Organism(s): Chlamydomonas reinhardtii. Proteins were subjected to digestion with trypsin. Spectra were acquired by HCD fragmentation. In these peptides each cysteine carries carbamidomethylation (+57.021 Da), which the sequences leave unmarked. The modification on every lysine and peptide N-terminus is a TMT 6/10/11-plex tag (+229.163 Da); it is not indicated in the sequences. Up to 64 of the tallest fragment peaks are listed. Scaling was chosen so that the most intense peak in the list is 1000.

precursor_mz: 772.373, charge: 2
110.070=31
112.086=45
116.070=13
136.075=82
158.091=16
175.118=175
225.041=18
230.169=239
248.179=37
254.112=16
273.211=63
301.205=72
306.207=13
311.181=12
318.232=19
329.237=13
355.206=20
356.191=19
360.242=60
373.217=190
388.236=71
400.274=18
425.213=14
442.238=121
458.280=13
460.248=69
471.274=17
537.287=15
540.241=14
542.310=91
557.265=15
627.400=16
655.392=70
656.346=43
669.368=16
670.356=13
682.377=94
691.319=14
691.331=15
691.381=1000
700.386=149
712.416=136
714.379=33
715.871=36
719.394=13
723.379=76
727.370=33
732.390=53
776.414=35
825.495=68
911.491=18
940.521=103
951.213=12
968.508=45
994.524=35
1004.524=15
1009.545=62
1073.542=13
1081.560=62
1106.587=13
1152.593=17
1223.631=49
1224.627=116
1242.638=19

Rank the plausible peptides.
ASM[+15.9949]ALGIDS[+79.9663]PTR (0.99)

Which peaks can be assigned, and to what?
175.118 y1 | 373.217 y3 | 301.205 b1 | 388.236 b2 | 719.394 b5 | 776.414 b6 | 1004.524 b8 | 158.091 y1-NH3 | 355.206 y3-H2O | 356.191 y3-NH3 | 442.238 y4-H3PO4 | 557.265 y5-H3PO4 | 727.370 y7-H3PO4 | 911.491 y9-H3PO4 | 471.274 b3-CH4SO | 542.310 b4-CH4SO | 655.392 b5-CH4SO | 712.416 b6-CH4SO | 825.495 b7-CH4SO | 940.521 b8-CH4SO | 1073.542 b9-H3PO4 | 273.211 a1 | 360.242 a2 | 723.379 precursor-H3PO4++ | 112.086 immonium R-NH3 | 230.169 cleaved tag